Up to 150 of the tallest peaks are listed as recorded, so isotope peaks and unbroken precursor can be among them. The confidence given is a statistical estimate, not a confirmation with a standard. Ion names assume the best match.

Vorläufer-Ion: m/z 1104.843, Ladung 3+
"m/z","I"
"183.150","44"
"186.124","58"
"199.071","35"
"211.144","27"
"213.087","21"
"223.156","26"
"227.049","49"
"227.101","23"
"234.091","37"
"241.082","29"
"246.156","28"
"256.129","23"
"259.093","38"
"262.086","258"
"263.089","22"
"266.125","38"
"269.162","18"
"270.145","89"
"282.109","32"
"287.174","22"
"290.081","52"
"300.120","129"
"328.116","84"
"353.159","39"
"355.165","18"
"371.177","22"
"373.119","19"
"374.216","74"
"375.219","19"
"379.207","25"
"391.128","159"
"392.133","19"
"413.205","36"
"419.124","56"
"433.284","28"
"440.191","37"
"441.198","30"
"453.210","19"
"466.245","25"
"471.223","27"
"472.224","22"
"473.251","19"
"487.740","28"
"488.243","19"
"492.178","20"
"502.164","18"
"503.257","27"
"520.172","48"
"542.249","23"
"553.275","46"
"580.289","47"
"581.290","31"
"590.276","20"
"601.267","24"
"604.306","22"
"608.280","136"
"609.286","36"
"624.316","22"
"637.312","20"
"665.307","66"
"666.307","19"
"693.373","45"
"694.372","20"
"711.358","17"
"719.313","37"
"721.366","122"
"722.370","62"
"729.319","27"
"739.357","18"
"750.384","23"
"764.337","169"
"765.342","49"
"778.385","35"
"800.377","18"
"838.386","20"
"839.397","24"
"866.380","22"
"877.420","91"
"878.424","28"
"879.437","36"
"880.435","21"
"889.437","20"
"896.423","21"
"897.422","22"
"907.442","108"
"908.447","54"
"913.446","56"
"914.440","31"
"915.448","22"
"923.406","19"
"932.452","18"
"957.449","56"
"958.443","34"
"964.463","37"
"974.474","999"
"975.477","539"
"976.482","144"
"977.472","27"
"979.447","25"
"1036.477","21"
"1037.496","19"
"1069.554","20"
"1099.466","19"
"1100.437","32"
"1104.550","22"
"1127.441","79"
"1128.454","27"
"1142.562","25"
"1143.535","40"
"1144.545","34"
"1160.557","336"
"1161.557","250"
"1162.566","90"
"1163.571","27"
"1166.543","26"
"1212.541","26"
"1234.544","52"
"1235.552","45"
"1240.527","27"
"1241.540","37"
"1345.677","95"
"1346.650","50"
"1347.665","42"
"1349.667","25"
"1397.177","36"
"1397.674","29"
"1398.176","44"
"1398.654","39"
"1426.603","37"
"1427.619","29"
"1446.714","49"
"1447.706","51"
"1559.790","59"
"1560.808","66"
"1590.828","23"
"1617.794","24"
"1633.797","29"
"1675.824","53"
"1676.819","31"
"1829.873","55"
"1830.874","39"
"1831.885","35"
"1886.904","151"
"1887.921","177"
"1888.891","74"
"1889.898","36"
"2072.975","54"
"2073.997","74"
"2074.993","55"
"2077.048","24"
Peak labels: 246.156 = y(2); 374.216 = y(3); 503.257 = y(4); 604.306 = y(5); 764.337 = y(6); 877.420 = y(7); 974.474 = y(8); 487.740 = y(8) 2+; 1160.557 = y(9); 1345.677 = y(10); 1446.714 = y(11); 1559.790 = y(12); 1886.904 = y(15); 2072.975 = y(16); 1397.177 = y(24) 2+; 262.086 = b(2); 391.128 = b(3); 520.172 = b(4); 1127.441 = b(11); 1240.527 = b(12); 1426.603 = b(13); 957.449 = y(8)-NH3; 1143.535 = y(9)-NH3; 373.119 = b(3)-H2O; 502.164 = b(4)-H2O; 234.091 = a(2); 492.178 = a(4); 183.150 = internal PI-CO; 211.144 = internal PI; 213.087 = internal PD; 227.101 = internal EP; 241.082 = internal EE-H2O; 256.129 = internal PAS; 259.093 = internal EE; 266.125 = internal GAH; 290.081 = internal C[+57.0215]E; 328.116 = internal PDD; 353.159 = internal SGAH; 371.177 = internal PIC[+57.0215]; 379.207 = internal GAHI; 419.124 = internal C[+57.0215]EE; 441.198 = internal PDDI; 471.223 = internal PASSGA; 472.224 = internal PIC[+57.0215]T; 473.251 = internal TK[+57.0215]W; 542.249 = internal PDDIT; 601.267 = internal PIC[+57.0215]TE; 729.319 = internal PIC[+57.0215]TEQ; 263.089 = b(2) isotope; 375.219 = y(3) isotope; 392.133 = b(3) isotope; 488.243 = y(8) 2+ isotope; 765.342 = y(6) isotope; 878.424 = y(7) isotope; 975.477 = y(8) isotope; 976.482 = y(8) 2nd isotope; 1144.545 = y(9)-NH3 isotope; 1161.557 = y(9) isotope; 1162.566 = y(9) 2nd isotope; 1163.571 = y(9) 3rd isotope; 1241.540 = b(12) isotope; 1397.674 = y(24) 2+ isotope; 1398.176 = y(24) 2+ 2nd isotope; 1447.706 = y(11) isotope; 1887.921 = y(15) isotope
Call: TC[+57.0215]EEPASSGAHIWPDDITK[+57.0215]WPIC[+57.0215]TEQAR (good, 90%)
Mods: carbamidomethylation on C2, carbamidomethylation on K19 and carbamidomethylation on C23
Molecular formula: C142H214N40O48S2
Calculated monoisotopic mass: 3311.4976 Da
Explained intensity: 62%
Bond coverage: 17 of 27
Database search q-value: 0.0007
Protein match: Inactive rhomboid protein 2 (RHBDF2, Q6PJF5)
Position in protein: 555-582
Species: Homo sapiens
Neutral mass: 3311.507 Da

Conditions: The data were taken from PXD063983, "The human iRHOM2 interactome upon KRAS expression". The sample is from Homo sapiens. Sample details: material: cells (anti-HA immunoprecipitate); genotype: HA-iRhom2 wild type; treatment: KRAS G12V expression; medium: DMEM high glucose with 10% FBS; extract: anti-HA pull-down, on-bead tryptic digest. The protein sample was treated with trypsin for digestion. Note that the data were acquired on Q Exactive with HCD fragmentation.